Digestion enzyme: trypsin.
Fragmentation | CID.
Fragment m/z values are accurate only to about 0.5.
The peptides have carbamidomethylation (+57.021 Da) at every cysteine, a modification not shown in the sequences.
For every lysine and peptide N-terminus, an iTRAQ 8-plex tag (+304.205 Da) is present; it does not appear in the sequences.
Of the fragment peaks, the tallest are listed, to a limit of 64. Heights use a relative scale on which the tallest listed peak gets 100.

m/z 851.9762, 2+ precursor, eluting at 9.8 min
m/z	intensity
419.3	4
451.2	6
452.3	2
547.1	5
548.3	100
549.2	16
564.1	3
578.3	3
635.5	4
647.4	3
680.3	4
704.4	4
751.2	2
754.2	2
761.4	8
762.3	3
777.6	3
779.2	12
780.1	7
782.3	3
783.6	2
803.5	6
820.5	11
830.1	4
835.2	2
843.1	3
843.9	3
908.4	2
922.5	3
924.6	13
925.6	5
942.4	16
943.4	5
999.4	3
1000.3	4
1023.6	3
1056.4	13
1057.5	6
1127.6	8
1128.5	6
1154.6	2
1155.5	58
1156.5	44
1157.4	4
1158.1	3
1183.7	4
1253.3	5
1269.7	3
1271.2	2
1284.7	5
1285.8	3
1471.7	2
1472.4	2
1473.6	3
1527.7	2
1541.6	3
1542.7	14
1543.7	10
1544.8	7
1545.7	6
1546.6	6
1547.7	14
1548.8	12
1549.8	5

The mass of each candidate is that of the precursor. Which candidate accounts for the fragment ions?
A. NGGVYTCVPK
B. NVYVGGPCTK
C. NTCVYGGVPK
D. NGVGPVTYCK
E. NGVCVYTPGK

Answer: C (NTCVYGGVPK).

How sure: confident
Ion assignments: 419.3 [b(1)] | 451.2 [y(1)] | 452.3 [y(1) 13C] | 548.3 [y(2)] | 549.2 [y(2) 13C] | 647.4 [y(3)] | 680.3 [b(3)] | 704.4 [y(4)] | 761.4 [y(5)] | 779.2 [b(4)] | 780.1 [b(4) 13C] | 924.6 [y(6)] | 925.6 [y(6) 13C] | 942.4 [b(5)] | 943.4 [b(5) 13C] | 999.4 [b(6)] | 1023.6 [y(7)] | 1056.4 [b(7)] | 1057.5 [b(7) 13C] | 1155.5 [b(8)] | 1156.5 [b(8) 13C] | 1183.7 [y(8)] | 1284.7 [y(9)] | 1285.8 [y(9) 13C]